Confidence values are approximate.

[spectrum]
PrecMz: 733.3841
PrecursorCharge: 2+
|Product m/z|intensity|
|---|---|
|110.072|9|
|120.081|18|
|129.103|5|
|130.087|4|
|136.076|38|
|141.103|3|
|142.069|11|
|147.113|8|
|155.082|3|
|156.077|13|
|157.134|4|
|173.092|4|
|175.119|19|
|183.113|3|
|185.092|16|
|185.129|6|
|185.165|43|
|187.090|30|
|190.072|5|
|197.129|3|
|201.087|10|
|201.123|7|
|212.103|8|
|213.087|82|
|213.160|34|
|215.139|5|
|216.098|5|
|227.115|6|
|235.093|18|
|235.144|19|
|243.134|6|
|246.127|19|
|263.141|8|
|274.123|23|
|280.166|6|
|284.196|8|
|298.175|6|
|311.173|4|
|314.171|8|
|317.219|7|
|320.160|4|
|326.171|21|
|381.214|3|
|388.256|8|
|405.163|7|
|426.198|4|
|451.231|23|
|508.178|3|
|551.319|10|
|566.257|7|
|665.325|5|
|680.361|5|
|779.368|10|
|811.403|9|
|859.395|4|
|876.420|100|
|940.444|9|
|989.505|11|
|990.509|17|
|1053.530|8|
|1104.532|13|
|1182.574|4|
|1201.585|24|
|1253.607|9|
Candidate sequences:
1. VLAELEMEYAGIK [0.99]
Formula: C66H108N14O21S | Monoisotopic mass: 1464.7534 Da | Intensity explained: 26% | Observed mass: 1464.754 Da | Stretches of unproven order: V1-L2, G11-I12
Identified fragments:
y1+: 147.113
y3+: 317.219
y4+: 388.256
y5+: 551.319
y6+: 680.361
y7+: 811.403
y8+: 940.444
y9+: 1053.530
y10+: 1182.574
y11+: 1253.607
b2+: 213.160
b3+: 284.196
y1-H2O+: 129.103
y1-NH3+: 130.087
a2+: 185.165
int(LAE): 314.171
Y immonium: 136.076

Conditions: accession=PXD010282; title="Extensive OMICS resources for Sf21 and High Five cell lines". The study covers Spodoptera frugiperda and Trichoplusia ni. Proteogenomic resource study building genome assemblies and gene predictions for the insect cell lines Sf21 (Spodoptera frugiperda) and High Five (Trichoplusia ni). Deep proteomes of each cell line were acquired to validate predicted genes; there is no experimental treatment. Sample conditions: strain: Sf21; material: cells; extract: tryptic peptides, high pH reversed-phase prefractionated; method: MaxQuant Andromeda peak list, HCD FTMS. Digestion was done with trypsin. Fragments with a clear isotope pattern were recalculated as singly charged ions.